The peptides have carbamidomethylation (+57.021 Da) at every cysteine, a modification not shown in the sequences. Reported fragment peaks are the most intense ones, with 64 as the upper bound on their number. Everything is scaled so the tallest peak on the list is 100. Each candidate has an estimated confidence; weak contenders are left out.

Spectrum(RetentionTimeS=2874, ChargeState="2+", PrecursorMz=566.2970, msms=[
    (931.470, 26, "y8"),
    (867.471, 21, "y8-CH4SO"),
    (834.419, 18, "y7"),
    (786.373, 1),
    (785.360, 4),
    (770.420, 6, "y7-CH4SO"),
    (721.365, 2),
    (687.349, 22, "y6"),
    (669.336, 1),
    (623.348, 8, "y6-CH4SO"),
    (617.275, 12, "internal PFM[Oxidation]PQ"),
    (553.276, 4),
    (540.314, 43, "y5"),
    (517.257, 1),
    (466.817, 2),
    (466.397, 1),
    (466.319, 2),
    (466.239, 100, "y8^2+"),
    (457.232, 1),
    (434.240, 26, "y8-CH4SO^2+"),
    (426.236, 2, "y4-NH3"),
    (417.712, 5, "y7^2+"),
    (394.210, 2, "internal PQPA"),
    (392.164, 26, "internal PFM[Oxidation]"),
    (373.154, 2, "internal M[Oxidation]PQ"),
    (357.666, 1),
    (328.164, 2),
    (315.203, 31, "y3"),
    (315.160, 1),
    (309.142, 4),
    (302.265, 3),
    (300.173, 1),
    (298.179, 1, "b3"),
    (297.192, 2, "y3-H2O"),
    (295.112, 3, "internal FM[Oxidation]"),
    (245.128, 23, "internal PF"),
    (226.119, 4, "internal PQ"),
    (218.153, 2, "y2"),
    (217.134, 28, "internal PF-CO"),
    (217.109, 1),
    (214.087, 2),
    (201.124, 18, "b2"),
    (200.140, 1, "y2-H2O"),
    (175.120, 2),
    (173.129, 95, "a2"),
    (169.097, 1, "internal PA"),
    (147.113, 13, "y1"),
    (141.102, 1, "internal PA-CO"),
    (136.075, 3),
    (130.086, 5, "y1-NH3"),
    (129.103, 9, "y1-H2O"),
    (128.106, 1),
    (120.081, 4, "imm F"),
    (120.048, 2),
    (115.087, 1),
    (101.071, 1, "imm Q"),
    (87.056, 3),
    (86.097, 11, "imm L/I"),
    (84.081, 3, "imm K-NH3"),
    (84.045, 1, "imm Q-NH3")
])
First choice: SLPFM[Oxidation]PQPAK
Confidence in the match: 99%
Modifications: oxidation on M5; Share of listed intensity explained: 93%; Bonds covered: 7 of 9; Protein: Light harvesting complex protein (LHCP34, D7FWB9); Location: 43-52; Observed mass: 1130.579 Da; Residues whose order the peaks leave open: S1-L2, P6-Q7

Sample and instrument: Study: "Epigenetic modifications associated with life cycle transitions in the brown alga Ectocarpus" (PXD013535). This one is from Ectocarpus siliculosus. Sample details: strain: Ec32; material: histones from isolated nuclei; extract: acid-extracted histones, SDS-PAGE gel band, protease digest. The digest was prepared with trypsin. How were the spectra acquired? On Q Exactive HF-X, using HCD.